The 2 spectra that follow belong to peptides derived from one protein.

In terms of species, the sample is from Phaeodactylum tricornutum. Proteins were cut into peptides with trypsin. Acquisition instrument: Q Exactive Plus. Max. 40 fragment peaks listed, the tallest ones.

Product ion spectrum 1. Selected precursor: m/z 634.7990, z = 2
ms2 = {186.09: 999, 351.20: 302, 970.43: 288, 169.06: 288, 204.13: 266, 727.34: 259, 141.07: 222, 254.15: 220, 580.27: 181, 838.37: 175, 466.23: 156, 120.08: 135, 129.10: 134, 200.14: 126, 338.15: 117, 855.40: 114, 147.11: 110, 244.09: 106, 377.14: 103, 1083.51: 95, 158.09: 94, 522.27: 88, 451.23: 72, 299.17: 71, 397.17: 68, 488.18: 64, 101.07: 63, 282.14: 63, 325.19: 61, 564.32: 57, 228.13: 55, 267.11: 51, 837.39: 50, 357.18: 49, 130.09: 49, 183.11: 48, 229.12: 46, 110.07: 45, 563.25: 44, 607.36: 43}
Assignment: ANLDQFNDFGK
Chance of being right: 0.99
Identified fragments: [(147.11, "y1"), (204.13, "y2"), (351.20, "y3"), (466.23, "y4"), (580.27, "y5"), (727.34, "y6"), (855.40, "y7"), (970.43, "y8"), (1083.51, "y9"), (186.09, "b2"), (299.17, "b3"), (129.10, "y1-H2O"), (130.09, "y1-NH3"), (563.25, "y5-NH3"), (837.39, "y7-H2O"), (838.37, "y7-NH3"), (169.06, "b2-NH3"), (282.14, "b3-NH3"), (397.17, "b4-NH3"), (158.09, "a2"), (200.14, "internal-NL-CO"), (228.13, "internal-NL"), (229.12, "internal-LD"), (244.09, "internal-DQ"), (357.18, "internal-LDQ"), (377.14, "internal-FND"), (101.07, "imm(Q)"), (120.08, "imm(F)")]

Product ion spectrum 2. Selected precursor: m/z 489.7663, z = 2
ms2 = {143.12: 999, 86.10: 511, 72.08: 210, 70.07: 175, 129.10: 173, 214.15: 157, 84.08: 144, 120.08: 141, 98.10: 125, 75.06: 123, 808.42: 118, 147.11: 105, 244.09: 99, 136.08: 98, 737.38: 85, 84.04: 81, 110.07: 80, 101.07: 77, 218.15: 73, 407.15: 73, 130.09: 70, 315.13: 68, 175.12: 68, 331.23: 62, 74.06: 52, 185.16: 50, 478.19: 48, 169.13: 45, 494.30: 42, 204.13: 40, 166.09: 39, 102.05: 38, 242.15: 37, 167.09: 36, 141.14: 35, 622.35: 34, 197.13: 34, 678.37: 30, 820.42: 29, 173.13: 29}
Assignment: [+57.0215]-IADQYLAK
Chance of being right: 0.90
Identified fragments: [(147.11, "y1"), (218.15, "y2"), (331.23, "y3"), (494.30, "y4"), (622.35, "y5"), (737.38, "y6"), (808.42, "y7"), (242.15, "b2"), (129.10, "y1-H2O"), (130.09, "y1-NH3"), (143.12, "a1"), (214.15, "a2"), (244.09, "internal-DQ"), (315.13, "internal-ADQ"), (407.15, "internal-DQY"), (478.19, "internal-ADQY"), (84.04, "imm(Q-NH3)"), (84.08, "imm(K-NH3)"), (86.10, "imm(L/I)"), (101.07, "imm(Q)"), (136.08, "imm(Y)")]

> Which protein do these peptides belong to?
GLNA, glutamine synthase (GLNA, B7G6Q6).

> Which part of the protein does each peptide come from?
ANLDQFNDFGK (26-36), IADQYLAK (43-50).

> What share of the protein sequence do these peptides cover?
19 of 716 amino acid residues (3%).